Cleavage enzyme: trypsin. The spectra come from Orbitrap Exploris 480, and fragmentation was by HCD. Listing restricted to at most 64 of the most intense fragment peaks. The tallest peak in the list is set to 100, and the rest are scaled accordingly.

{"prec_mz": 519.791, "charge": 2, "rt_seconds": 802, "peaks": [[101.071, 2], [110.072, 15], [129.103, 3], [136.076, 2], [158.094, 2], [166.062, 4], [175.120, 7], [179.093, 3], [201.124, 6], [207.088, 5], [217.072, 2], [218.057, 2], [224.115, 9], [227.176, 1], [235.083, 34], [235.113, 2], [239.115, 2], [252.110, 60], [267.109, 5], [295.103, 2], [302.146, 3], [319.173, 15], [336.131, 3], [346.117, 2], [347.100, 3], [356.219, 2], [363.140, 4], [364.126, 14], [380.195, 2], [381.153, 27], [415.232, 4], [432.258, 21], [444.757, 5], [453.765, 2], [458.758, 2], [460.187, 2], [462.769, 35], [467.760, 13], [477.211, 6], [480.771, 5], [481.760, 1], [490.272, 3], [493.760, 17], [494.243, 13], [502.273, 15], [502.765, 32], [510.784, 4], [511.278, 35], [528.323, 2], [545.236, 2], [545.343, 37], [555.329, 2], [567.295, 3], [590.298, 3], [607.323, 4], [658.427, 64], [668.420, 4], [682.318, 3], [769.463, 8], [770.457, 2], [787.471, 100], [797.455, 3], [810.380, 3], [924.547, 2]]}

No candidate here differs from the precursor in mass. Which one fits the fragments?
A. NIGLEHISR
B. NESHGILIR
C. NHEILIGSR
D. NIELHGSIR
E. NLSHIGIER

The answer is C. Match counts for b and y ions: 2 for A, 2 for B, 11 for C, 4 for D and 2 for E.

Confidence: near certain
Ions assigned: [(110.072, "H immonium"), (158.094, "y1-NH3"), (175.120, "y1"), (224.115, "a2"), (227.176, "internal IL"), (235.083, "b2-NH3"), (239.115, "internal HE-CO"), (252.110, "b2"), (267.109, "internal HE"), (302.146, "y3-NH3"), (319.173, "y3"), (356.219, "internal EIL"), (363.140, "b3-H2O"), (364.126, "b3-NH3"), (380.195, "internal HEI"), (381.153, "b3"), (415.232, "y4-NH3"), (432.258, "y4"), (453.765, "y8-H2O²⁺"), (462.769, "y8²⁺"), (477.211, "b4-NH3"), (494.243, "b4"), (510.784, "precursor-H2O²⁺"), (511.278, "precursor-NH3²⁺"), (545.343, "y5"), (590.298, "b5-NH3"), (607.323, "b5"), (658.427, "y6"), (769.463, "y7-H2O"), (787.471, "y7")]